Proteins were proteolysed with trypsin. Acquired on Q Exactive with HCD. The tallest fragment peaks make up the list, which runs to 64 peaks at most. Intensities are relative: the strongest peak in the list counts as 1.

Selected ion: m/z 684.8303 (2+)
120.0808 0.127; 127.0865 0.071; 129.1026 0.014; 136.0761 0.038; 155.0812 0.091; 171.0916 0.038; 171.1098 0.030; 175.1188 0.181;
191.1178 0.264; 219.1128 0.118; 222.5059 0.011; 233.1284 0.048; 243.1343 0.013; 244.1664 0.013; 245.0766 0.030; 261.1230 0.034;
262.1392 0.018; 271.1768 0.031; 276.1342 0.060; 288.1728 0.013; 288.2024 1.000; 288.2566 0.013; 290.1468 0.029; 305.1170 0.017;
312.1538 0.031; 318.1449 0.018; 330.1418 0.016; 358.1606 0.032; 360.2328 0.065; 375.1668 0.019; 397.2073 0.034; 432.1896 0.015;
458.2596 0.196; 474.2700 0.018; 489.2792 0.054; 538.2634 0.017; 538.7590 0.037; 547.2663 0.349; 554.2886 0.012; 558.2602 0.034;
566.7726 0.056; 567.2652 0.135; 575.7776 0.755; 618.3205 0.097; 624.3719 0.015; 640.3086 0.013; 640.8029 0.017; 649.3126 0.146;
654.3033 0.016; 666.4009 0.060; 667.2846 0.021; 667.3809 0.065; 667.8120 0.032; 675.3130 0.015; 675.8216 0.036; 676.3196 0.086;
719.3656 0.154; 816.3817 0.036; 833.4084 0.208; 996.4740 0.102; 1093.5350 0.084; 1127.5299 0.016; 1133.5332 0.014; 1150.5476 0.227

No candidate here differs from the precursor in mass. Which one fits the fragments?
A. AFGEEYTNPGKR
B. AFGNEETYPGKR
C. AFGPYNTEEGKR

Option C. The matched b and y ions number 9 for A, 9 for B and 14 for C.

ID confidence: near certain, 99%
Peak identities: Imm-F 120.0808; internal-GP-CO 127.0865; Imm-Y 136.0761; internal-GP 155.0812; y1 175.1188; a2 191.1178; b2 219.1128; internal-PY-CO 233.1284; internal-PY 261.1230; b3 276.1342; internal-GPY 318.1449; y3 360.2328; internal-PYN 375.1668; internal-GPYN 432.1896; y4 489.2792; y9-H2O++ 538.2634; y9-NH3++ 538.7590; y9++ 547.2663; y10-H2O++ 566.7726; y10-NH3++ 567.2652; y10++ 575.7776; y5 618.3205; y11-H2O++ 640.3086; y11-NH3++ 640.8029; y11++ 649.3126; p-H2O++ 675.8216; p-NH3++ 676.3196; y6 719.3656; y7-NH3 816.3817; y7 833.4084; y8 996.4740; y9 1093.5350; y10 1150.5476